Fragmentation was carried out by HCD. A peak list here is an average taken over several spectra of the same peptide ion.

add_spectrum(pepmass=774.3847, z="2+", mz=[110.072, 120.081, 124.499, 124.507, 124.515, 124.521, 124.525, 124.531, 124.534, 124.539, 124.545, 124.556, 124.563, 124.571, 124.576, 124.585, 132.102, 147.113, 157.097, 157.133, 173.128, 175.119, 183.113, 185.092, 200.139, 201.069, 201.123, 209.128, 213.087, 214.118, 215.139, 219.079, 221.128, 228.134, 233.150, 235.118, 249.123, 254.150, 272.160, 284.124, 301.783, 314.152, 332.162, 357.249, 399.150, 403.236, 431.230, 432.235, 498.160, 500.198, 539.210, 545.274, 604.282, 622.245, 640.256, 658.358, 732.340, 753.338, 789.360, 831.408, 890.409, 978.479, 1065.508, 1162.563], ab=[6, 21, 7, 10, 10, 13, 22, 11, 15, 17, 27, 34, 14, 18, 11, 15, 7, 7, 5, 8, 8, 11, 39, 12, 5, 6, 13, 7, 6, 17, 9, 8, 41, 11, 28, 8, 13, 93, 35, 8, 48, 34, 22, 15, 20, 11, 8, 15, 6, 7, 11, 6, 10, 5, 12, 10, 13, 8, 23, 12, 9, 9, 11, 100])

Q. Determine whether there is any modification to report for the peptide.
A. None.

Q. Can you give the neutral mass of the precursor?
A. By the relation M = (m/z − 1.00728) × 2, M is 1546.755 Da.

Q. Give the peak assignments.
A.
132.102 → y(1) +L
233.150 → y(2) +T
789.360 → y(8)
890.409 → y(9) +T
219.079 → b(2) +MS
332.162 → b(3) +L
431.230 → b(4) +V
545.274 → b(5) +N
658.358 → b(6) +I
215.139 → y(2)-H2O
201.069 → b(2)-H2O
314.152 → b(3)-H2O
403.236 → a(4)

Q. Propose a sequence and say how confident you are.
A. MSLVNITPDADGTTL
Match confidence: secure
Competing matches: none

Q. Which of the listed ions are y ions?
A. y1, y2, y8 and y9.

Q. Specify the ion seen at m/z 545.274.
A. m/z 545.274, ion b(5), the first 5 residues (MSLVN), charge 1+.